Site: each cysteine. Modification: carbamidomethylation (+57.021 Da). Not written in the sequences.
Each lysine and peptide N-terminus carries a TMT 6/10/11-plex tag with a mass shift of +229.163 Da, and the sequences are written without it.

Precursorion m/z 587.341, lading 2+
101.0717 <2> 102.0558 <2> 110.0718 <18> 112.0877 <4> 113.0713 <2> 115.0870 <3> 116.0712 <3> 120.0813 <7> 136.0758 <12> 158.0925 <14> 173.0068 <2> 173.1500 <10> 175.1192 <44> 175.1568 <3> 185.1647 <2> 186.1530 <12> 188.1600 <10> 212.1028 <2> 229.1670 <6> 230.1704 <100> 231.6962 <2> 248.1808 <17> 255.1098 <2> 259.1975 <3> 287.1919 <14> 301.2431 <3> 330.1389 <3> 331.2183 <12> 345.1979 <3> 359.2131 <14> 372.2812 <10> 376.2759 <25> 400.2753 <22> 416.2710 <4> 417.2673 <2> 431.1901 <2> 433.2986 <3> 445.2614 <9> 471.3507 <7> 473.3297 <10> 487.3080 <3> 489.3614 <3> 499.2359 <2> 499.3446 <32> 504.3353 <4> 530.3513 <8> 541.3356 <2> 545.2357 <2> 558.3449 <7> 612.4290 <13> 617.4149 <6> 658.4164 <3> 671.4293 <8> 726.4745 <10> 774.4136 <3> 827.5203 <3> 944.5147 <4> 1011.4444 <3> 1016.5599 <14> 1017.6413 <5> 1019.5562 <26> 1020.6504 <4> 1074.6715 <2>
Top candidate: GIVINTGDR - very strong, 99%
Mods: only the fixed ones; Formula: C47[13C]4H89N14[15N]O16; Intensity explained: 48%; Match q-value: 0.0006; Measured neutral mass: 1172.667 Da
Assigned peaks: immonium R-NH3 (112.0877), y1-NH3 (158.0925), y1 (175.1192), intact tag (230.1704), a1 (259.1975), b1 (287.1919), y3-NH3 (330.1389), a2 (372.2812), b2 (400.2753), y4-NH3 (431.1901), a3 (471.3507), b3 (499.3446), y5-NH3 (545.2357), b4 (612.4290), b5 (726.4745), y7 (774.4136), b6 (827.5203)

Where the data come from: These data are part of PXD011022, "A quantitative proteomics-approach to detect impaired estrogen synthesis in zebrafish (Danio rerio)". Material from Danio rerio was analysed. Experimental condition: material: testis; time: 21 days exposure. The digestion used trypsin. What were the spectra measured on? Q Exactive.